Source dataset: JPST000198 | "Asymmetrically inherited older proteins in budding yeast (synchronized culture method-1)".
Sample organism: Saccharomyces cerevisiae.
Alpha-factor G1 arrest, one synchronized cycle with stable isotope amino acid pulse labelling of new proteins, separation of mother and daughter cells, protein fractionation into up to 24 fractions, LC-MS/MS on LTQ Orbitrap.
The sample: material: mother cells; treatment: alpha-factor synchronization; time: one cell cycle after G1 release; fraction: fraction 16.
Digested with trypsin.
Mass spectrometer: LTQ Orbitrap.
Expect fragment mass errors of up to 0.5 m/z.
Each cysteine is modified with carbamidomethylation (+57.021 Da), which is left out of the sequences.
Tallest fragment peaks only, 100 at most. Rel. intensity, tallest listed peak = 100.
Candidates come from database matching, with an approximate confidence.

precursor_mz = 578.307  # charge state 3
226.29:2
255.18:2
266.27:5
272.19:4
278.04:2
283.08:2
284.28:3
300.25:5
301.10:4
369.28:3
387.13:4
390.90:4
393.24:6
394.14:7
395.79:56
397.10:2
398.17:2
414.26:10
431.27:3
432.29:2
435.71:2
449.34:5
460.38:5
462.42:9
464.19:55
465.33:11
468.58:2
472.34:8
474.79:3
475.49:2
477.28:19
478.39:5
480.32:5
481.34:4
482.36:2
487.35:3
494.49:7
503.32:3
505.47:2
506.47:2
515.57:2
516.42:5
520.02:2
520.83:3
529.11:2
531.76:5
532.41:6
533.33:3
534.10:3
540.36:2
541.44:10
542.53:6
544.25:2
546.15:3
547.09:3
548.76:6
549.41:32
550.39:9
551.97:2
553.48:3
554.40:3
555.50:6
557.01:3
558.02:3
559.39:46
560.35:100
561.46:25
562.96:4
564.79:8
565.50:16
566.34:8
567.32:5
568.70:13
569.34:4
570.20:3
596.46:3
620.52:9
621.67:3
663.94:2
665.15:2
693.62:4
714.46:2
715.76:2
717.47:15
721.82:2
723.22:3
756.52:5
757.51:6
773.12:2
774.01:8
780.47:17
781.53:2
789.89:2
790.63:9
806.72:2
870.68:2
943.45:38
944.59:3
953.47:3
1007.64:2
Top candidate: DAISNHAAYPQASLIR[Label:13C(6)] (confidence 99%)
Share of listed intensity explained: 25% | Bonds covered: 7 of 15 | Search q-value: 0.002 | Source protein: DNA polymerase alpha subunit B (POL12, P38121) | Protein positions: 490-505 | Taxon: Saccharomyces cerevisiae | Observed mass: 1731.899 Da
Annotation: 300.25 b3 | 369.28 b4-H2O | 395.79 y7++ | 472.34 b9++ | 494.49 y4 | 565.50 y5 | 620.52 b12++ | 693.62 y6 | 717.47 y13++ | 774.01 y14++ | 780.47 b8 | 781.53 b8 isotope | 790.63 y7 | 943.45 b9 | 944.59 b9 isotope